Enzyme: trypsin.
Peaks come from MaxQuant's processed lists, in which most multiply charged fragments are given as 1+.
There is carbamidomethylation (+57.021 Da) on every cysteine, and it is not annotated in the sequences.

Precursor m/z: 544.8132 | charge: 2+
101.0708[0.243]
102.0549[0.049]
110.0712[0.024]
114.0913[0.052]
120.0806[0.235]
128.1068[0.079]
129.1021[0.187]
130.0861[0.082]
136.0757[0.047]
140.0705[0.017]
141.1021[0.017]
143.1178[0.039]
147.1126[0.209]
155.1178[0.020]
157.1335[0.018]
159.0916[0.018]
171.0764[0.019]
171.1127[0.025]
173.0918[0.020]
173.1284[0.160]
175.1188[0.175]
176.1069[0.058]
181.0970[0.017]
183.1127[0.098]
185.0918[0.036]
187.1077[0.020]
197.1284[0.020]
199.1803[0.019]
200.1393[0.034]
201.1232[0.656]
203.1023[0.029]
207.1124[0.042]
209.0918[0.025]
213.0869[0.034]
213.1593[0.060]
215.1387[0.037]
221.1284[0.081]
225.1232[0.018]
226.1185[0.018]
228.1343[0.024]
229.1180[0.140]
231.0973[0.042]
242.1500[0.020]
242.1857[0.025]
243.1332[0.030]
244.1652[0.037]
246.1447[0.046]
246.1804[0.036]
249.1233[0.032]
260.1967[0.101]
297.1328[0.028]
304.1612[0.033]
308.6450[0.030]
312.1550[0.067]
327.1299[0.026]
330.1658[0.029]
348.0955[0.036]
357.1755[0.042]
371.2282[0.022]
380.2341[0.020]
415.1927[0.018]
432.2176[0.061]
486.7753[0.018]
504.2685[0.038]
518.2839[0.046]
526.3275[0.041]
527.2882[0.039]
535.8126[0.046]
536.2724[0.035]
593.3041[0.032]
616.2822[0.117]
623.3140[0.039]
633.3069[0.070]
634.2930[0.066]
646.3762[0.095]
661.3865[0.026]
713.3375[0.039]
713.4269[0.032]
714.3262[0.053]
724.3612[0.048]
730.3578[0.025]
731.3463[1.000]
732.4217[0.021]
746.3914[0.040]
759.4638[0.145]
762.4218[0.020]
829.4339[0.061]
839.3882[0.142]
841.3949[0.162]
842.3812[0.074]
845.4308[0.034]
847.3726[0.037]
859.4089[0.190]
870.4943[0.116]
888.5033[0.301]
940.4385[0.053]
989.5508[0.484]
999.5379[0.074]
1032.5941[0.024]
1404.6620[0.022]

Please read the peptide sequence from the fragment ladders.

The neutral mass of the precursor (m/z 544.8132, 2+) is 1087.612 Da.

y-ion ladder, read starting at the C-terminus, from H2O plus a proton (19.018):
y1 147.1126: +128.0948 = K
y2 260.1967: +113.0841 = L/I
y4 518.2839: +258.0872 = a mass that would fit E + E
y5 646.3762: +128.0923 = K
y6 759.4638: +113.0876 = L/I
y7 888.5033: +129.0395 = E
y8 989.5508: +101.0475 = T
Difference between MH+ and the last y ion: 99.07 = V

b ions in order from the N-terminus, measured from a proton (1.007):
b2 201.1232: +200.1159 = a gap (could be L/I + S, or T + V, in either order)
b3 330.1658: +129.0426 = E
b ion 829.4339: +499.2681 = a stretch of undetermined residues
The whole peptide (MH+ - H2O) lies 241.17 above the last b ion, matching a gap (could be K + L/I, in either order)

Sequence with mass gaps: VTELK[258.0872 Da]LK. L = Leu or Ile.

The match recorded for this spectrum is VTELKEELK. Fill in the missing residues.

258.0872: EE, 258.085 by calculation
Its calculated mass is 1087.612 Da, and the precursor gives 1087.612.

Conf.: secure
Peak annotations:
E immonium	102.0549
y1-H2O	129.1021
y1-NH3	130.0861
y1	147.1126
a2	173.1284
b2-H2O	183.1127
b2	201.1232
y2-H2O	242.1857
y2	260.1967
b3-H2O	312.1550
b3	330.1658
y3-H2O	371.2282
y6 2+	380.2341
y4	518.2839
precursor-H2O 2+	535.8126
y5	646.3762
y6	759.4638
b7	829.4339
y7-H2O	870.4943
y7	888.5033
y8	989.5508